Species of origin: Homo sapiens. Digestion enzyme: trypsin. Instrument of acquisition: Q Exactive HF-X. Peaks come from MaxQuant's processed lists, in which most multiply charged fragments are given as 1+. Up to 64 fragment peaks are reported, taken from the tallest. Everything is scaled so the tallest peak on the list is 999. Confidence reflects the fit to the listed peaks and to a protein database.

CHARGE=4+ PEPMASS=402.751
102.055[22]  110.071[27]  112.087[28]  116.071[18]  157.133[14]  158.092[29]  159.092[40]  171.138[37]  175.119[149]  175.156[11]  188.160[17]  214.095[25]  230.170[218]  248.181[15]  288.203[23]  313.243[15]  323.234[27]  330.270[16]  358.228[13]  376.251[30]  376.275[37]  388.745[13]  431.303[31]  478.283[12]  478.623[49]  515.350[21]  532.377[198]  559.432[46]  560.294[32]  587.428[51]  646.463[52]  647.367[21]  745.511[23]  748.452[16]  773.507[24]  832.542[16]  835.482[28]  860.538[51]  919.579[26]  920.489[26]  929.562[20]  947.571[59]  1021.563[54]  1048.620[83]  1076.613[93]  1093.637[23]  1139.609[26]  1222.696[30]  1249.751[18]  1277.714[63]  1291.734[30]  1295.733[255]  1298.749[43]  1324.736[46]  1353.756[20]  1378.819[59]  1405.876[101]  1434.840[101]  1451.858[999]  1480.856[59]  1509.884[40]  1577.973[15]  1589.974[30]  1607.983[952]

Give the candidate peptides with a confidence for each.
1. [TMT6plex]-K[TMT6plex]WSSEK[TMT6plex]R [near certain]

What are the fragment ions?
ion	m/z
E immonium	102.055
R-NH3 immonium	112.087
y1-NH3+	158.092
W immonium	159.092
y1+	175.119
cleaved tag	230.170
y2-NH3+	515.350
y2+	532.377
a1+	559.432
b1+	587.428
a2+	745.511
y4+	748.452
b2+	773.507
a3+	832.542
y5+	835.482
b3+	860.538
a4+	919.579
b4-H2O+	929.562
b4+	947.571
y6+	1021.563
a5+	1048.620
b5+	1076.613
parent+	1607.983